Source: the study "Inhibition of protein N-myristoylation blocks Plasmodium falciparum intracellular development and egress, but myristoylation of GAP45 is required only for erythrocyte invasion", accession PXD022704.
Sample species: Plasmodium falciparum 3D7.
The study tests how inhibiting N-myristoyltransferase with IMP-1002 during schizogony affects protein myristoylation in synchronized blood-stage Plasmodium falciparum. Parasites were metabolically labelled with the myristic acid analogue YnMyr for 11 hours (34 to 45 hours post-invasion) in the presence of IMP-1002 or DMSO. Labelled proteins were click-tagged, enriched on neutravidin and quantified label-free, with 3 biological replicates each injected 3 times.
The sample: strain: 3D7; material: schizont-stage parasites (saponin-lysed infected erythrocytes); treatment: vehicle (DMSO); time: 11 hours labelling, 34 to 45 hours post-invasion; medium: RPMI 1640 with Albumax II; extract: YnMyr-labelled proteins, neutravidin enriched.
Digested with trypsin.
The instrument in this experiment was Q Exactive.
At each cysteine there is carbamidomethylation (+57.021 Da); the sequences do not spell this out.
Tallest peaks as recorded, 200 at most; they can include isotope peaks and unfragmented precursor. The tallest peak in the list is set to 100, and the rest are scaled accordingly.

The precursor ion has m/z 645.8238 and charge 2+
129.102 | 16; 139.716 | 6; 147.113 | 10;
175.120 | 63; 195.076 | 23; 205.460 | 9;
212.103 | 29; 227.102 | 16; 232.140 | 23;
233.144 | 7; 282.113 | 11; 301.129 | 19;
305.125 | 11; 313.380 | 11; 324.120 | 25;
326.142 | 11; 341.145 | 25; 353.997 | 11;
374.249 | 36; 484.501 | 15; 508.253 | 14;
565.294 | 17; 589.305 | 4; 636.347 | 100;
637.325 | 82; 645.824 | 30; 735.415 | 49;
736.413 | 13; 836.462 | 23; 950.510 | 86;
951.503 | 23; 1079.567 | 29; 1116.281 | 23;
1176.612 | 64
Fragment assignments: 175.120 is y1 +R; 374.249 is y3 +AK; 636.347 is y5 +FD; 735.415 is y6 +V; 836.462 is y7 +T; 950.510 is y8 +N; 1079.567 is y9 +E; 1176.612 is y10 +P; 212.103 is b2 +NP; 341.145 is b3 +E; 195.076 is b2-NH3; 324.120 is b3-NH3; 637.325 is parent-NH3 2+; 645.824 is parent 2+; 227.102 is internal PE; 736.413 is y6 isotope
Candidates:
* NPENTVFDAKR	almost certain
Mods: none; Theoretical neutral mass: 1289.6364 Da; Precursor error: -2.6 ppm; Share of listed intensity explained: 74%; Bond coverage: 8 of 10; From protein: Heat shock 70 kDa protein (P11144); Position in protein: 73-83; Order not shown by the fragments: F7-D8, A9-K10